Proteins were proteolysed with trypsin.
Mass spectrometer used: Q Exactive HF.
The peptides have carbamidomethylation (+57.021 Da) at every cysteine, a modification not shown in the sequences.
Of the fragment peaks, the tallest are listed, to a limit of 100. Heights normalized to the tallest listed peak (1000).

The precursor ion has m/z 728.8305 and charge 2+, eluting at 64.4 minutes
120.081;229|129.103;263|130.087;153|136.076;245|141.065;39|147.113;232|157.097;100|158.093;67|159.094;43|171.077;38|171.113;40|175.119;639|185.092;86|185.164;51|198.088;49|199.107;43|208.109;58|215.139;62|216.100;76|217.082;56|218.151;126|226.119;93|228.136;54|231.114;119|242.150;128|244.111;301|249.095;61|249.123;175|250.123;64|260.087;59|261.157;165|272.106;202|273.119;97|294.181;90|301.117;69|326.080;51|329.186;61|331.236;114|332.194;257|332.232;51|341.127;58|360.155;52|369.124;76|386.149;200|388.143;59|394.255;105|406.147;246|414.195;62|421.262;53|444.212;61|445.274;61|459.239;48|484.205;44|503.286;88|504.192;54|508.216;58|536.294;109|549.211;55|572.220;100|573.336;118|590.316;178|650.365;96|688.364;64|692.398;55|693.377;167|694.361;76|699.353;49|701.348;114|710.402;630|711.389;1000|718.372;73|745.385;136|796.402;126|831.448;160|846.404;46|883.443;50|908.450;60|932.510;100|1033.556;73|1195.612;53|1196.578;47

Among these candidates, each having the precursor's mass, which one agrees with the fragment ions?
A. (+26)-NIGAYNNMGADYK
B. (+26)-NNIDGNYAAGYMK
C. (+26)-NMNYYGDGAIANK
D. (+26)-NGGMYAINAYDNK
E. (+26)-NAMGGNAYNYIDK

(+26)-NMNYYGDGAIANK, candidate C.

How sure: probable
Peak annotations:
y1-H2O 129.10
y1-NH3 130.09
immonium Y 136.08
b1 141.07
y1 147.11
int. GAI 242.15
a2 244.11
y2 261.16
b2 272.11
int. GDGA 301.12
y3 332.19
b3-NH3 369.12
b3 386.15
y4 445.27
b4 549.21
int. MNYY 572.22
y6 573.34
y7 688.36
y8 745.39
y9 908.45